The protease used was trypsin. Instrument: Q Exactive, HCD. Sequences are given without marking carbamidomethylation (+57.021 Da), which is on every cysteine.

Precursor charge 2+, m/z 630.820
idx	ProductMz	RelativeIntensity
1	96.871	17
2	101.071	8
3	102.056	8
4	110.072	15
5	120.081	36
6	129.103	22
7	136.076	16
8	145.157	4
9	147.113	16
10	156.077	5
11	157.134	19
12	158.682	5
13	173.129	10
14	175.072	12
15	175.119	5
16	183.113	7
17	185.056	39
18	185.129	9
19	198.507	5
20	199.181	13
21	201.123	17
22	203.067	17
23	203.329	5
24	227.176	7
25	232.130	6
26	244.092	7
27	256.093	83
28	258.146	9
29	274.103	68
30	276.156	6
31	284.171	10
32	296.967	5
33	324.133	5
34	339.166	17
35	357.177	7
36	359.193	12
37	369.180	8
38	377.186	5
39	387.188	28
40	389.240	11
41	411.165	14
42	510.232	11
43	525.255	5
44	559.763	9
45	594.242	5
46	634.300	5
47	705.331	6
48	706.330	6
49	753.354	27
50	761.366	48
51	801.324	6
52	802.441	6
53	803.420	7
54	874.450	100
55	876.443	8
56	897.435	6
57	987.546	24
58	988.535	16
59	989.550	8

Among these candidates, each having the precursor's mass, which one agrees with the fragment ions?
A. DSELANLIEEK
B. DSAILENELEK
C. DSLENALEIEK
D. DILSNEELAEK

Choice B (DSAILENELEK).

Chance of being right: 0.99
Peaks accounted for: E immonium = 102.056; y1-H2O = 129.103; y1 = 147.113; internal AI-CO = 157.134; a2 = 175.072; b2-H2O = 185.056; internal AI = 185.129; internal IL-CO = 199.181; b2 = 203.067; internal IL = 227.176; internal EN = 244.092; b3-H2O = 256.093; y2-H2O = 258.146; b3 = 274.103; y2 = 276.156; internal LEN-H2O = 339.166; internal LEN = 357.177; a4 = 359.193; b4-H2O = 369.180; b4 = 387.188; y3 = 389.240; y6 = 761.366; y7 = 874.450; y8 = 987.546